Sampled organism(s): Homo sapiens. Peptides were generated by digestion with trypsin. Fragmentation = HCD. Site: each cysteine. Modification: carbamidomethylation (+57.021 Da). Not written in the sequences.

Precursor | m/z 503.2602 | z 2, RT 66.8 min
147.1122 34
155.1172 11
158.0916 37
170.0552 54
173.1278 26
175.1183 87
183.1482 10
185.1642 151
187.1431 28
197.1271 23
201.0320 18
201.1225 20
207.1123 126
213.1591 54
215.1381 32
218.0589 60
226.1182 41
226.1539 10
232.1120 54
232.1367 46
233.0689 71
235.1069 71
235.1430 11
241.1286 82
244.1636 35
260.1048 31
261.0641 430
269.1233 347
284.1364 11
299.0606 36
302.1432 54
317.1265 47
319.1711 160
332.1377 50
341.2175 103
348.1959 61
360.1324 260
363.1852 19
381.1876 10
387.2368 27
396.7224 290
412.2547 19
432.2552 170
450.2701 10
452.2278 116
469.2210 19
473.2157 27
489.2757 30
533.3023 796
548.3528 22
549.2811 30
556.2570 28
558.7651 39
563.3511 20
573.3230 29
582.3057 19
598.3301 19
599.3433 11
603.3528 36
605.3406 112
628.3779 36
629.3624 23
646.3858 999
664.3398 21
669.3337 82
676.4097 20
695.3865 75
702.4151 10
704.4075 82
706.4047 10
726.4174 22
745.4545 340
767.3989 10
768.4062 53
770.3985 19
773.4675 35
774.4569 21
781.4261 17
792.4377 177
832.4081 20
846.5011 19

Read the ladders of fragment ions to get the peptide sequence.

The precursor ion (m/z 503.2602, charge 2+) has a neutral mass of 1004.506 Da.

Reading the y ions from the C-terminus, with water plus a proton (19.018) as the start:
y1 175.1183: +156.1005 = R
y2 232.1367: +57.0184 = G
y3 319.1711: +87.0344 = S
y4 432.2552: +113.0841 = L/I
y5 533.3023: +101.0471 = T
y6 646.3858: +113.0835 = L/I
y7 745.4545: +99.0687 = V
From: last y ion; to: whole peptide (MH+); difference: 260.06 = an open gap

The b ladder begins at 1.007 (a proton) and is read from the N-terminus:
b? 261.0641: +260.0568 = an open gap
b? 360.1324: +99.0683 = V
b? 473.2157: +113.0833 = L/I

Reading, N- to C-terminus: [gap 260.0568]VLTLSGR (unresolved stretches are given as masses). Read L as L or I.

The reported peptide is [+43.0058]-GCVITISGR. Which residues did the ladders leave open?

[+43.0058]-GC[+57.0215] accounts for the 260.0568 gap (calc. 260.058).
Whole peptide: calculated 1004.507 Da, measured 1004.506.

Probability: 0.99
Fragment annotation: 175.1183 [y1] | 232.1367 [y2] | 319.1711 [y3] | 432.2552 [y4] | 533.3023 [y5] | 646.3858 [y6] | 745.4545 [y7] | 261.0641 [b2] | 360.1324 [b3] | 473.2157 [b4] | 158.0916 [y1-NH3] | 302.1432 [y3-NH3] | 628.3779 [y6-H2O] | 629.3624 [y6-NH3] | 556.2570 [b5-H2O] | 669.3337 [b6-H2O] | 233.0689 [a2] | 332.1377 [a3] | 173.1278 [int IS-CO] | 185.1642 [int VI-CO] | 187.1431 [int IT-CO] | 197.1271 [int IT-H2O] | 201.1225 [int IS] | 213.1591 [int VI] | 215.1381 [int IT] | 232.1120 [int CV-CO] | 260.1048 [int CV]